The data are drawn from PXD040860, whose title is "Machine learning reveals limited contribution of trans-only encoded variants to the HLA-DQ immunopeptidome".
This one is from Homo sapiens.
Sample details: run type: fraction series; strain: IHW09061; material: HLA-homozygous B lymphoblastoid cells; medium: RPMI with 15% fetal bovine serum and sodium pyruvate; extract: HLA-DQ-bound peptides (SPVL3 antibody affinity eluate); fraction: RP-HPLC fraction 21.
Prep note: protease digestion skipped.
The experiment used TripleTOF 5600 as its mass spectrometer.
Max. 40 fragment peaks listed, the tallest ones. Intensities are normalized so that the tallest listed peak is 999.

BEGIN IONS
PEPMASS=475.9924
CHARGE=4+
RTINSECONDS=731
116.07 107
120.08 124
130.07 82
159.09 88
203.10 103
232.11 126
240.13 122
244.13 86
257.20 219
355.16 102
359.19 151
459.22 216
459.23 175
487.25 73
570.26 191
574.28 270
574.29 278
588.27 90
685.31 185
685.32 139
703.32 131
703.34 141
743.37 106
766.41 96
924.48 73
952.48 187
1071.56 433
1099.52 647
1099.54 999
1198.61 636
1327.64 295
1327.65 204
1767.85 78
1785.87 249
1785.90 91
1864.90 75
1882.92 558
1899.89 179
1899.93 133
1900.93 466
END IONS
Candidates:
1. SKHLHYWFVESQKDP	0.99
Modified residues: none | Formula: C89H125N23O24 | Monoisotopic mass: 1899.9268 Da | Explained intensity: 56% | Protein's organism: Homo sapiens | Precursor neutral mass: 1899.940 Da | Stretches of unproven order: S1-Y6, K13-D14
Peak identities: {"y1": 116.07, "imm F": 120.08, "imm W": 159.09, "y4++": 244.13, "y3": 359.19, "int. SQKD": 459.22, "y4": 487.25, "y5": 574.29, "y6-H2O": 685.31, "y6": 703.32, "b6": 766.41, "a7": 924.48, "b7": 952.48, "a8": 1071.56, "b8": 1099.54, "b9": 1198.61, "b10": 1327.65, "b14-H2O": 1767.85, "b14": 1785.87, "p": 1900.93}